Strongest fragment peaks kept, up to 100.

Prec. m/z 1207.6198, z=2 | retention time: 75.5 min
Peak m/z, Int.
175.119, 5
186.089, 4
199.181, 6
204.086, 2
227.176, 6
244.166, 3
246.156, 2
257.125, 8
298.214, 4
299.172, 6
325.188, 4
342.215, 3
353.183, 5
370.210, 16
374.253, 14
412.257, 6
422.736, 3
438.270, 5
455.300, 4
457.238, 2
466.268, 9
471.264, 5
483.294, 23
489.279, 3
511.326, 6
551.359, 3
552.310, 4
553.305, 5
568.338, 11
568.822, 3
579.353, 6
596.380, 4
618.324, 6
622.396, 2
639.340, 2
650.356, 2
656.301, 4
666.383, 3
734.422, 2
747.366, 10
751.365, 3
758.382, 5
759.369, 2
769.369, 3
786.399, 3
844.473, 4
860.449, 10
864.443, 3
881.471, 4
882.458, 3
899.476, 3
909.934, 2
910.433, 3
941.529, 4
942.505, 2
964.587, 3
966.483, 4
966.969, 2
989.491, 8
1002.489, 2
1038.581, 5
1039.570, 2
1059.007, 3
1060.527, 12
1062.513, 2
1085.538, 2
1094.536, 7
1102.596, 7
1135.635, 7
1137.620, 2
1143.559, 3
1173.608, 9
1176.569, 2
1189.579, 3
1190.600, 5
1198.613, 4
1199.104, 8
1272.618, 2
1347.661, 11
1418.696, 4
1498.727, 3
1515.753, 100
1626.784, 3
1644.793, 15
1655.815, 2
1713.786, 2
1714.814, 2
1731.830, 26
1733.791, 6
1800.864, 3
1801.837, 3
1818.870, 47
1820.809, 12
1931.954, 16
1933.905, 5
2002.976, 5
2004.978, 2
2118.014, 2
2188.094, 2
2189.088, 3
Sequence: IIANALSSEPAC(pam)LAEIEEDKAR
How sure: 90%
Next best: -
Chemical formula: C102H172N28O37S
Mass error: +3.8 ppm
Bonds covered: 20 of 21
From protein: DNA-dependent protein kinase catalytic subunit (PRKDC, P78527)
Residues: 3336-3357
Organism: Homo sapiens
Neutral mass: 2413.225 Da
Order not fixed by the main ion series: none
Ions assigned: 1515.753: y13; 1818.870: y16; 1731.830: y15; 483.294: b5; 1931.954: y17; 370.210: internal IANA; 1644.793: y14; 374.253: y3; 1060.527: y9; 1347.661: y11; 747.366: y6; 860.449: y7; 466.268: b5-NH3; 1173.608: y10; 257.125: internal ANA; 989.491: y8; 1199.104: prec-NH3^2+; 1094.536: y20^2+; 412.257: b4; 227.176: b2; 299.172: internal IAN; 618.324: y5; 199.181: a2; 579.353: b6-NH3; 758.382: y13^2+; 175.119: y1; 2002.976: y18; 471.264: y4-H2O; 881.471: b9-H2O; 455.300: a5; 186.089: internal AN; 596.380: b6; 1198.613: prec-H2O^2+; 1418.696: y12; 966.483: y17^2+; 298.214: b3; 489.279: y4; 1800.864: y16-H2O; 1801.837: y16-NH3; 1626.784: y14-H2O; 910.433: y16^2+ isotope; 1498.727: y13-NH3; 899.476: b9; 1059.007: y19^2+; 882.458: b9-NH3; 666.383: b7-NH3; 909.934: y16^2+; 246.156: y2; 1714.814: y15-NH3; 1085.538: y20-H2O^2+

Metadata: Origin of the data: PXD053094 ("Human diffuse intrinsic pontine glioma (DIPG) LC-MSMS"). The material is from Homo sapiens. Sample conditions: material: anti-Flag immunoprecipitate from whole-cell lysate; extract: Flag affinity pull-down, SDS-PAGE gel bands. The proteins underwent trypsin digestion. Acquisition details: instrument Q Exactive HF, fragmentation HCD.